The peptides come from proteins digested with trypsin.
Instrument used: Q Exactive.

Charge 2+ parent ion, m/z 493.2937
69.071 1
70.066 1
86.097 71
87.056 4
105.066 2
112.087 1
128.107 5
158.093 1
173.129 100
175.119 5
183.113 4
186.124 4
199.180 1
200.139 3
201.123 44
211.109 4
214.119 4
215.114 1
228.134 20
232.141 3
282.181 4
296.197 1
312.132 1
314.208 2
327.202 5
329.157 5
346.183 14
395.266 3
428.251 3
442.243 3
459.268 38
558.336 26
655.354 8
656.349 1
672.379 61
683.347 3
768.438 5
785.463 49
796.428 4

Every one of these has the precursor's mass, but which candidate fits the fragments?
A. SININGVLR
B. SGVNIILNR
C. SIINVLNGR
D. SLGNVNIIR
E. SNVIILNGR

C: SIINVLNGR.

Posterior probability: 99%
Labelled peaks:
| m/z | ion |
|---|---|
| 86.097 | imm L/I |
| 87.056 | imm N |
| 112.087 | imm R-NH3 |
| 158.093 | y1-NH3 |
| 173.129 | a2 |
| 175.119 | y1 |
| 183.113 | b2-H2O |
| 186.124 | internal NV-CO |
| 200.139 | internal IN-CO |
| 201.123 | b2 |
| 214.119 | internal NV |
| 215.114 | y2-NH3 |
| 228.134 | internal IN |
| 232.141 | y2 |
| 296.197 | b3-H2O |
| 314.208 | b3 |
| 327.202 | internal INV |
| 329.157 | y3-NH3 |
| 346.183 | y3 |
| 428.251 | b4 |
| 442.243 | y4-NH3 |
| 459.268 | y4 |
| 558.336 | y5 |
| 655.354 | y6-NH3 |
| 672.379 | y6 |
| 768.438 | y7-NH3 |
| 785.463 | y7 |